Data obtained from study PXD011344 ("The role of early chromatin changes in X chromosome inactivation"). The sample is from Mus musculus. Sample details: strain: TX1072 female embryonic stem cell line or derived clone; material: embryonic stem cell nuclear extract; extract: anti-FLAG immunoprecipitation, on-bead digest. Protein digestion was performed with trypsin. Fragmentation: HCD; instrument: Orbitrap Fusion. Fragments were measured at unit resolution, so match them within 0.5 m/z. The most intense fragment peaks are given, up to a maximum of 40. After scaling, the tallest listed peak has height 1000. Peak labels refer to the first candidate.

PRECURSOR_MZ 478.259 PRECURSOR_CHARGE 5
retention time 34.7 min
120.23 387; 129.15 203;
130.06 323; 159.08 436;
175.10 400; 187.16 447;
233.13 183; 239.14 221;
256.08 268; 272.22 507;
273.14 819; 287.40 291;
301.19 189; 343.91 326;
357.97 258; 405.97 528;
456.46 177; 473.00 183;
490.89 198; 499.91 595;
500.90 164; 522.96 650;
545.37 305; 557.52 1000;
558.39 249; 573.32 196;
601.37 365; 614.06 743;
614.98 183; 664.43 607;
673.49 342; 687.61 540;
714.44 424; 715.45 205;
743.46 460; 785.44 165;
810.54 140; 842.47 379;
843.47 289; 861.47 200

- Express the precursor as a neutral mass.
  In daltons, 2386.259, from (m/z − 1.00728) × 5.

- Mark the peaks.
  y9++ 557.52, a2 273.14, y10++ 614.06, y16+++ 664.43, y8++ 499.91, y11++ 687.61, y6++ 405.97, immonium W 159.08, y1 175.10, immonium F 120.23, y5 673.49, y4 545.37, b2 301.19, y7++ 456.46, y6 810.54

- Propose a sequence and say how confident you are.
    NWPSRPYLFLDSTHKELKR (confidence 0.99)

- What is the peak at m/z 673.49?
  The peak at m/z 673.49 is assigned to y5, which represents the last 5 residues (KELKR), charge 1+.

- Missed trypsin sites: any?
  2 altogether: after K15 and K18.